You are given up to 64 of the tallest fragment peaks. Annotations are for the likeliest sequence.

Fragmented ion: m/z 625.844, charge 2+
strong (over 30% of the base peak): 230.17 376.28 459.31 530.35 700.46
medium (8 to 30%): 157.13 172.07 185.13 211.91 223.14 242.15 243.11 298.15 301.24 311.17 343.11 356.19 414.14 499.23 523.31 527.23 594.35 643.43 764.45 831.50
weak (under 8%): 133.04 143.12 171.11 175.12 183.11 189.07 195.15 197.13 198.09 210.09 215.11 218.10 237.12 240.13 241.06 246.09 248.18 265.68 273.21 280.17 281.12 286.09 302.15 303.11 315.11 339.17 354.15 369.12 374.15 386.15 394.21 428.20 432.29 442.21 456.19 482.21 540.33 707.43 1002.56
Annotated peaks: {"a(2)": 157.13, "b(2)": 185.13, "tag ion": 230.17, "b(3)": 242.15, "int. AGN": 243.11, "int. MGL": 302.15, "int. GNM": 303.11, "b(4)-NH3": 339.17, "b(4)": 356.19, "int. AGNM": 374.15, "y(1)": 376.28, "y(2)-CH4SO": 459.31, "y(2)": 523.31, "b(6)-NH3": 527.23, "y(3)-CH4SO": 530.35, "y(3)": 594.35, "y(4)-CH4SO": 643.43, "y(5)-CH4SO": 700.46, "y(4)": 707.43, "y(5)": 764.45, "y(6)-CH4SO": 831.50, "y(8)-CH4SO": 1002.56}
Likeliest peptide: IAGNMGLAM(ox)K(tmt)
Reliability: secure
Modified residues: oxidation on M9 and a TMT 6/10/11-plex tag on K10
Theoretical neutral mass: 1249.6726 Da
Share of listed intensity explained: 68%
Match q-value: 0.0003
Organism: Mus musculus
Precursor neutral mass: 1249.673 Da

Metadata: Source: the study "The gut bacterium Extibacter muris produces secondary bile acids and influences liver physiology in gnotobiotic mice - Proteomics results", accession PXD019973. The specimen is from Mus musculus. Conditions of this sample: material: liver. Enzymatic digestion was performed using trypsin. These spectra were measured on Q Exactive HF.